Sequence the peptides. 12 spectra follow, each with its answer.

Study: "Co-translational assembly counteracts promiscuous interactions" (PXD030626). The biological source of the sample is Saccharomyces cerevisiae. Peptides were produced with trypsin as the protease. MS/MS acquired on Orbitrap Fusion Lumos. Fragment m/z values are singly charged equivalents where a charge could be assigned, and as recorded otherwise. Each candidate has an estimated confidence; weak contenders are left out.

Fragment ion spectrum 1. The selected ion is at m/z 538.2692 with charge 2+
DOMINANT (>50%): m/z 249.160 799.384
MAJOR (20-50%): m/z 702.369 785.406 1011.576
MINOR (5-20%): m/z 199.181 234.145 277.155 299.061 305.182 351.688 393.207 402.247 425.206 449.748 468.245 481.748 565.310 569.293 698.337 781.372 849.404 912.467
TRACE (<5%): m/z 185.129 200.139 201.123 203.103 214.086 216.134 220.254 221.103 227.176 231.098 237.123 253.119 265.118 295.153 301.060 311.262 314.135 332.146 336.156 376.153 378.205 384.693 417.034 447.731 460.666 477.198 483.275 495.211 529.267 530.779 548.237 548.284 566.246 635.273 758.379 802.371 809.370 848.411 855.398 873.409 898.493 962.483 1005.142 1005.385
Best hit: YITETYASK
Reliability: 99%
Matched intensity: 54%
Observed mass: 1074.524 Da
Stretches of unproven order: S8-K9
Labelled peaks: 799.384: y7, 249.160: a2, 912.467: y8, 569.293: y5, 305.182: y3, 277.155: b2, 698.337: y6, 234.145: y2, 468.245: y4, 781.372: y7-H2O, 332.146: TET internal, 231.098: TE internal, 529.267: p-H2O(2+), 314.135: TET-H2O internal, 495.211: TETY internal, 336.156: TYA internal, 203.103: TE-CO internal, 265.118: TY internal, 216.134: y2-H2O, 447.731: y8-H2O(2+), 237.123: TY-CO internal, 378.205: b3

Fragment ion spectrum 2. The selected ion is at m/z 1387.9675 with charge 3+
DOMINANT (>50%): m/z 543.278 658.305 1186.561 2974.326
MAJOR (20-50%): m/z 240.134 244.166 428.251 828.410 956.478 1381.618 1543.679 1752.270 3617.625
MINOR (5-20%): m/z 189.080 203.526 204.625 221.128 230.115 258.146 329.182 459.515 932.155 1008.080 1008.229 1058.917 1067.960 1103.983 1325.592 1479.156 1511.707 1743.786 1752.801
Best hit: KEAVDN[+0.9840]GLQTEPVETCNFSVQTFEGDENYLAEQCKPK
Reliability: 90%
Observed mass: 4160.881 Da
Labelled peaks: 658.305: b6, 1186.561: b11, 543.278: b5, 1381.618: y24-H2O(2+), 244.166: y2, 240.134: b2-H2O, 428.251: b4, 828.410: b8, 956.478: b9, 1752.801: y31(2+), 1743.786: y31-H2O(2+), 258.146: b2, 329.182: b3, 230.115: QT internal

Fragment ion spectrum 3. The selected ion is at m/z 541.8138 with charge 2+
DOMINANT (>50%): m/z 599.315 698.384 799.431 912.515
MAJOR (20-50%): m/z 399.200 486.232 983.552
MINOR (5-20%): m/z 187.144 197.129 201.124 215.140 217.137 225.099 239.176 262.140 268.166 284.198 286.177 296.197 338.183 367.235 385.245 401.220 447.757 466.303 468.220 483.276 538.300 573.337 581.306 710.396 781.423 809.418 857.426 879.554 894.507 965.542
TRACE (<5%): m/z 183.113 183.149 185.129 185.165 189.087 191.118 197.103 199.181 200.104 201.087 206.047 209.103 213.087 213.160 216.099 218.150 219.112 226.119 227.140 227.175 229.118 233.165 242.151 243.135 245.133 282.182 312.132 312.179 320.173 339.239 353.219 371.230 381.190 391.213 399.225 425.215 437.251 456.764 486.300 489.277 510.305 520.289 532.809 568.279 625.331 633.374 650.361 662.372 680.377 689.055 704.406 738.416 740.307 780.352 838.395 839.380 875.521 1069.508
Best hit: VALTVLSHS[+27.9949]K
Reliability: 90%
Matched intensity: 75%
Observed mass: 1081.613 Da
Stretches of unproven order: S9-K10
Labelled peaks: 799.431: y7, 698.384: y6, 599.315: y5, 912.515: y8, 486.232: y4, 399.200: y3, 983.552: y9, 215.140: LT internal, 225.099: SH internal, 262.140: y2, 187.144: LT-CO internal, 367.235: b4-H2O, 284.198: b3, 894.507: y8-H2O, 385.245: b4, 468.220: y4-H2O, 781.423: y7-H2O, 447.757: y8-H2O(2+), 201.124: TV internal, 483.276: y9-H2O(2+), 965.542: y9-H2O, 581.306: y5-H2O, 466.303: b5-H2O, 197.129: LT-H2O internal, 338.183: LSH internal, 268.166: ALT-H2O internal, 286.177: ALT internal, 532.809: p-H2O(2+), 381.190: y3-H2O, 185.129: AL internal, 185.165: VL-CO internal, 456.764: y8(2+), 437.251: VLSH internal, 680.377: y6-H2O, 183.113: TV-H2O internal, 320.173: LSH-H2O internal, 391.213: y7-H2O(2+), 197.103: SH-CO internal, 213.160: VL internal

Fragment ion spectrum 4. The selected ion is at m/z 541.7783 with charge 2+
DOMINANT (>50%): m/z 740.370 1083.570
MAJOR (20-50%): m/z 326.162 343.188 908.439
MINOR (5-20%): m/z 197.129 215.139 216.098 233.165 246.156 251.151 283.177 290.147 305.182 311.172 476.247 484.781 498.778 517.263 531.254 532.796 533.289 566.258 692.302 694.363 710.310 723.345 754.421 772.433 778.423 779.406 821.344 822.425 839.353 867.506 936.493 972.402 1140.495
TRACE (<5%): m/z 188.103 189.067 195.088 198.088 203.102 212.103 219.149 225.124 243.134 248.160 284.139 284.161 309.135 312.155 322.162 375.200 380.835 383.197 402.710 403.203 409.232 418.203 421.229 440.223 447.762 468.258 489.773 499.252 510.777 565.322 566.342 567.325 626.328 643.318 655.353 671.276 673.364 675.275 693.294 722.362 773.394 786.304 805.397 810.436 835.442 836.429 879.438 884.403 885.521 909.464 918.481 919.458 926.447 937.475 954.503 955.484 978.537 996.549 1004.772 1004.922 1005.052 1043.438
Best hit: WRPPQAGDR
Reliability: 95%
Matched intensity: 32%
Observed mass: 1081.542 Da
Stretches of unproven order: W1-R2, P4-Q5, A6-G7
Labelled peaks: 740.370: y7, 326.162: b2-NH3, 343.188: b2, 908.439: b8, 566.258: PPQAGD internal, 290.147: y2, 723.345: y7-NH3, 643.318: y6, 322.162: y6(2+), 722.362: y7-H2O, 418.203: y4, 879.438: y8-NH3, 440.223: y8-NH3(2+)

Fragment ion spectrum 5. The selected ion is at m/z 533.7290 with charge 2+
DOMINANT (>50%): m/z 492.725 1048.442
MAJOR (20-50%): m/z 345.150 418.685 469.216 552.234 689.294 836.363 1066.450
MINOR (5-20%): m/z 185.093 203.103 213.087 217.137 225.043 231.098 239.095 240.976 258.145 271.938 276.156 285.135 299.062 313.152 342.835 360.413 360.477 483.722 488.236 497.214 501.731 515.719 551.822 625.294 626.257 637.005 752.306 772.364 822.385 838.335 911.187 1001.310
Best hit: ETFHEM[+15.9949]EK
Reliability: 99%
Matched intensity: 46%
Observed mass: 1065.443 Da
Stretches of unproven order: E1-T2, E5-M6, E7-K8
Labelled peaks: 1066.450: p, 418.685: y6(2+), 836.363: y6, 345.150: y5(2+), 552.234: y4, 689.294: y5, 501.731: p-CH4SO(2+), 772.364: y6-CH4SO, 213.087: b2-H2O, 497.214: b4-H2O, 626.257: b5-H2O, 625.294: y5-CH4SO, 231.098: b2, 313.152: y5-CH4SO(2+), 203.103: a2, 488.236: y4-CH4SO, 276.156: y2, 258.145: y2-H2O

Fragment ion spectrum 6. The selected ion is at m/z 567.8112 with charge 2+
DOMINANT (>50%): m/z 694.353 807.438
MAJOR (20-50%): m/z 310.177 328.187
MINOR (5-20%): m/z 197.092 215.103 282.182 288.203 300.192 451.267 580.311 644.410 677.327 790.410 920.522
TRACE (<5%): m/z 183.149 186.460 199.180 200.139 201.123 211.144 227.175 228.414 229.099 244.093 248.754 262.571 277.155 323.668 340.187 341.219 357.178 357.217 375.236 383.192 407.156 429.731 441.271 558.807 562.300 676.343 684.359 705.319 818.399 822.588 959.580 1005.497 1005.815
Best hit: [+27.9949]-VSLLNEYIR
Reliability: 85%
Matched intensity: 84%
Observed mass: 1133.608 Da
Stretches of unproven order: V1-S2, I8-R9
Labelled peaks: 694.353: y5, 807.438: y6, 310.177: b3-H2O, 328.187: b3, 920.522: y7, 580.311: y4, 451.267: y3, 300.192: a3, 790.410: y6-NH3, 677.327: y5-NH3, 197.092: b2-H2O, 288.203: y2, 215.103: b2, 558.807: p-H2O(2+), 357.178: LNE internal, 199.180: LL-CO internal, 201.123: SL internal, 441.271: b4, 407.156: NEY internal, 684.359: b6, 244.093: NE internal, 341.219: LLN internal, 562.300: y4-H2O, 676.343: y5-H2O, 227.175: LL internal, 277.155: YI internal

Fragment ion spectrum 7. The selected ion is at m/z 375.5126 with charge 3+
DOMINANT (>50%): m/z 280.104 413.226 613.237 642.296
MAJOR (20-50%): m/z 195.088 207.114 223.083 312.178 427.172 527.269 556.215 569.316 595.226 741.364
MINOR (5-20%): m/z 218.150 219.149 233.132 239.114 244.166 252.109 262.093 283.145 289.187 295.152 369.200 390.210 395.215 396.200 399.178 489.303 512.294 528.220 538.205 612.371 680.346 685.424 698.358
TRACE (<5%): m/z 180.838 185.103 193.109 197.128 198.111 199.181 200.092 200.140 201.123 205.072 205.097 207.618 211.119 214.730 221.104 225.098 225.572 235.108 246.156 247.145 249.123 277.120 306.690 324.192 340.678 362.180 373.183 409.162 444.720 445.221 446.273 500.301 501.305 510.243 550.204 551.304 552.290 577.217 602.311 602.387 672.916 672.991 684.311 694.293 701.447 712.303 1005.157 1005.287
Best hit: [+27.9949]-GHGFEGVTHR
Reliability: 90%
Matched intensity: 67%
Observed mass: 1123.516 Da
Stretches of unproven order: G1-H2, H9-R10
Labelled peaks: 413.226: y3, 280.104: b3, 613.237: b6, 427.172: b4, 312.178: y2, 223.083: b2, 207.114: y3(2+), 556.215: b5, 195.088: a2, 595.226: b6-H2O, 569.316: y5, 399.178: a4, 239.114: TH internal, 698.358: y6, 512.294: y4, 538.205: b5-H2O, 262.093: b3-H2O, 252.109: a3, 396.200: y3-NH3, 528.220: a5, 680.346: y6-H2O, 295.152: y2-NH3, 395.215: y3-H2O, 277.120: FE internal, 205.072: b2-H2O, 409.162: b4-H2O, 205.097: GF internal, 198.111: y3-H2O(2+), 684.311: a7, 340.678: y6-H2O(2+), 552.290: y5-NH3, 551.304: y5-H2O, 201.123: VT internal, 712.303: b7, 249.123: FE-CO internal, 207.618: y3(2+) isotope, 211.119: TH-CO internal, 221.104: TH-H2O internal, 694.293: b7-H2O

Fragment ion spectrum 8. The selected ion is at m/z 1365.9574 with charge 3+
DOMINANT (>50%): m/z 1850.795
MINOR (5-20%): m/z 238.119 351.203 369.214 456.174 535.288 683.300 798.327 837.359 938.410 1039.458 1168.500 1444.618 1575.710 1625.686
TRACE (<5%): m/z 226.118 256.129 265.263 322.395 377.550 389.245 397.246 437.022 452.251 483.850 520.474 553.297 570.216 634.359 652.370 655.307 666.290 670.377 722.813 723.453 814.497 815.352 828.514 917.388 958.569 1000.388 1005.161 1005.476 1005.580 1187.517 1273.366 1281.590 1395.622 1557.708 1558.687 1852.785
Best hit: QEQSDNLDSSTASVLPASITTVPQDDNIETTGNTESSDK as its M+1 isotope
Reliability: 90%
Matched intensity: 73%
Observed mass: 4094.850 Da (M+1 peak)
Stretches of unproven order: Q1-L7, D8-L15, P16-V22, P23-Q24, G32-N33, T34-K39
Labelled peaks: 1850.795: y17, 1168.500: y11, 1039.458: y10, 1575.710: b15, 938.410: y9, 837.359: y8, 238.119: PAS-H2O internal, 1625.686: y15, 798.327: b7-NH3, 456.174: b4-NH3, 683.300: PQDDNI internal, 1444.618: b14-H2O, 369.214: LPAS internal, 1395.622: y13, 1557.708: b15-H2O, 1558.687: b15-NH3, 256.129: PAS internal, 1281.590: y12, 1000.388: b9-NH3, 815.352: b7, 917.388: y17-NH3(2+), 570.216: b5-H2O, 666.290: y6, 226.118: PQ internal, 397.246: SVLP internal

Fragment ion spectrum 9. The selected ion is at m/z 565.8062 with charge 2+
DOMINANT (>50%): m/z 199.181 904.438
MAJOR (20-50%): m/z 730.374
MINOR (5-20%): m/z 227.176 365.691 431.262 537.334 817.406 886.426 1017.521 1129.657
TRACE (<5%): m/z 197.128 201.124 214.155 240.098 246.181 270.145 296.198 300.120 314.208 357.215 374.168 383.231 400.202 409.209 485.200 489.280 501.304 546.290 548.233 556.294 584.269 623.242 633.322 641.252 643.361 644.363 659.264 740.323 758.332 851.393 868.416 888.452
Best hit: IISSPSDGQVK
Reliability: 99%
Matched intensity: 84%
Observed mass: 1129.598 Da
Stretches of unproven order: G8-Q9, V10-K11
Labelled peaks: 904.438: y9, 199.181: a2, 730.374: y7, 227.176: b2, 817.406: y8, 431.262: y4, 1017.521: y10, 365.691: y7(2+), 886.426: y9-H2O, 485.200: PSDGQ internal, 633.322: y6, 584.269: PSDGQV internal, 314.208: b3, 546.290: y5, 400.202: y8-H2O(2+), 296.198: b3-H2O, 201.124: IS internal, 383.231: b4-H2O, 300.120: PSD internal, 246.181: y2, 409.209: y8(2+), 357.215: y3-NH3

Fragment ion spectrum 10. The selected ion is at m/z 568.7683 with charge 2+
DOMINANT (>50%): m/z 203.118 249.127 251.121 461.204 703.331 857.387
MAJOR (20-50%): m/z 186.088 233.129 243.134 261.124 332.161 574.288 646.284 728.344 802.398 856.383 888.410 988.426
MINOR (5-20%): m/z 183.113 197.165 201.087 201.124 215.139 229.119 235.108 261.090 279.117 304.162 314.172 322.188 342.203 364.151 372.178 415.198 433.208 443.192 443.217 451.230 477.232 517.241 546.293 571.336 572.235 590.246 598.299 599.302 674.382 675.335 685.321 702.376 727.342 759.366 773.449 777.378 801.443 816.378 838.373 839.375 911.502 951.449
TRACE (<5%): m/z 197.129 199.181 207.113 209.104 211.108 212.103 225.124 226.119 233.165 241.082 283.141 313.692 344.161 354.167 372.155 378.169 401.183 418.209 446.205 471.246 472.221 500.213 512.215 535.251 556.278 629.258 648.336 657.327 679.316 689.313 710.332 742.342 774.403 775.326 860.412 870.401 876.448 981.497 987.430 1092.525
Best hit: GQPYAEIEVM
Reliability: 90%
Matched intensity: 15%
Observed mass: 1135.522 Da
Stretches of unproven order: G1-Q2, V9-M10
Labelled peaks: 249.127: y2, 186.088: b2, 888.410: b8, 646.284: b6, 759.366: b7, 517.241: b5, 951.449: y8, 283.141: b3, 629.258: b6-NH3, 742.342: b7-NH3, 446.205: b4, 500.213: b5-NH3, 860.412: a8, 378.169: y3, 870.401: b8-H2O, 418.209: a4

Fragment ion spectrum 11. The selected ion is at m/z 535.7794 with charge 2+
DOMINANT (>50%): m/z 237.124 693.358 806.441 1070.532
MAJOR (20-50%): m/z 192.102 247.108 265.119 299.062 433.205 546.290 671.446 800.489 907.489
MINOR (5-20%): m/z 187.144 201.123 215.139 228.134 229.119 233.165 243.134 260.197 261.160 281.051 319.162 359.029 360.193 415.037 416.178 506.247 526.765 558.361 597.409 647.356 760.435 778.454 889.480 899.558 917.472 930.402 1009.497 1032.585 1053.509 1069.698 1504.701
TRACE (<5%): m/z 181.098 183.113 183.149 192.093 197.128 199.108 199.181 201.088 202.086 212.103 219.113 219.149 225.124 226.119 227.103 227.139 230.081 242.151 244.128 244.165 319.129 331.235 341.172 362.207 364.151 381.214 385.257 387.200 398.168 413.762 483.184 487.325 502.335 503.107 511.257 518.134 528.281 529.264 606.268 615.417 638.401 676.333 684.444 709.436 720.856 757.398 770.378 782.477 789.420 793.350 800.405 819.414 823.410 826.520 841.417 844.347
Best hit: YTLFINGS[+27.9949]K
Reliability: 90%
Matched intensity: 49%
Observed mass: 1069.544 Da
Stretches of unproven order: G7-K9
Labelled peaks: 806.441: y7, 693.358: y6, 237.124: a2, 907.489: y8, 546.290: y5, 433.205: y4, 247.108: b2-H2O, 265.119: b2, 215.139: TL internal, 233.165: LF-CO internal, 187.144: TL-CO internal, 360.193: b3-H2O, 261.160: LF internal, 319.162: y3, 416.178: y4-NH3, 228.134: IN internal, 889.480: y8-H2O, 529.264: y5-NH3, 197.128: TL-H2O internal, 789.420: y7-NH3, 676.333: y6-NH3, 362.207: TLF internal, 528.281: y5-H2O, 244.128: y2-H2O

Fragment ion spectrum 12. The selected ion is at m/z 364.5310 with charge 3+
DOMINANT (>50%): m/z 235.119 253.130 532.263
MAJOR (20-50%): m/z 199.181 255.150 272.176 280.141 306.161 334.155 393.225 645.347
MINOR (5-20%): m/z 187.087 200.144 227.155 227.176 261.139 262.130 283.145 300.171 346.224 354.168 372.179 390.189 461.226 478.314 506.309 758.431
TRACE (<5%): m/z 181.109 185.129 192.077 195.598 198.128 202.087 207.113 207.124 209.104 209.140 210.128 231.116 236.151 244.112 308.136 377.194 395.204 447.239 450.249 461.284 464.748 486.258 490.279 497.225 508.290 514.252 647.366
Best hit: FWLIAAHPH
Reliability: 99%
Matched intensity: 79%
Observed mass: 1090.571 Da
Stretches of unproven order: F1-W2, P8-H9
Labelled peaks: 253.130: y2, 532.263: y5, 235.119: y2-H2O, 199.181: LI-CO internal, 272.176: WL-CO internal, 280.141: AAH internal, 306.161: a2, 645.347: y6, 393.225: IAAH internal, 334.155: b2, 300.171: WL internal, 461.226: y4, 372.179: y3-H2O, 390.189: y3, 227.176: LI internal, 758.431: y7, 181.109: AH-CO internal, 209.104: AH internal, 447.239: b3, 195.598: y3(2+), 185.129: IA internal, 377.194: AAHP internal, 231.116: y4(2+)